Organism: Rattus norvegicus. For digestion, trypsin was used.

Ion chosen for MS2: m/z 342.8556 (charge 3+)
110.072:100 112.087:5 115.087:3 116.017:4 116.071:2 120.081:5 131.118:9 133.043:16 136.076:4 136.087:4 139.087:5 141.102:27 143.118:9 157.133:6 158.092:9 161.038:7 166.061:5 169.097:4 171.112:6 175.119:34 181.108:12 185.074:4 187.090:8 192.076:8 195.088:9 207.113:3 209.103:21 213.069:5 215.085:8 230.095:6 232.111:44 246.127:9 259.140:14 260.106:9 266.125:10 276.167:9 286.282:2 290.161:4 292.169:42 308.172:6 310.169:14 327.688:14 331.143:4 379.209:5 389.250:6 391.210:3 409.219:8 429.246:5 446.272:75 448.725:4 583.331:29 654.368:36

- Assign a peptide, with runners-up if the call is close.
  LC[Carbamidomethyl]VAHGITR
Confidence in the match: very high

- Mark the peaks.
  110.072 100 imm(H)
112.087 5 imm(R-NH3)
115.087 3 none
116.017 4 none
116.071 2 none
120.081 5 none
131.118 9 none
133.043 16 imm(C(cam))
136.076 4 none
136.087 4 none
139.087 5 none
141.102 27 none
143.118 9 VA-CO internal
157.133 6 none
158.092 9 y1-NH3
161.038 7 none
166.061 5 none
169.097 4 none
171.112 6 VA internal
175.119 34 y1
181.108 12 AH-CO internal
185.074 4 none
187.090 8 none
192.076 8 none
195.088 9 HG internal
207.113 3 none
209.103 21 AH internal
213.069 5 none
215.085 8 none
230.095 6 none
232.111 44 C[Carbamidomethyl]V-CO internal
246.127 9 a2
259.140 14 y2-NH3
260.106 9 C[Carbamidomethyl]V internal
266.125 10 AHG internal
276.167 9 y2
286.282 2 none
290.161 4 none
292.169 42 y5++
308.172 6 VAH internal
310.169 14 none
327.688 14 y6++
331.143 4 C[Carbamidomethyl]VA internal
379.209 5 AHGI internal
389.250 6 y3
391.210 3 none
409.219 8 HGIT internal
429.246 5 y4-NH3
446.272 75 y4
448.725 4 y8-NH3++
583.331 29 y5
654.368 36 y6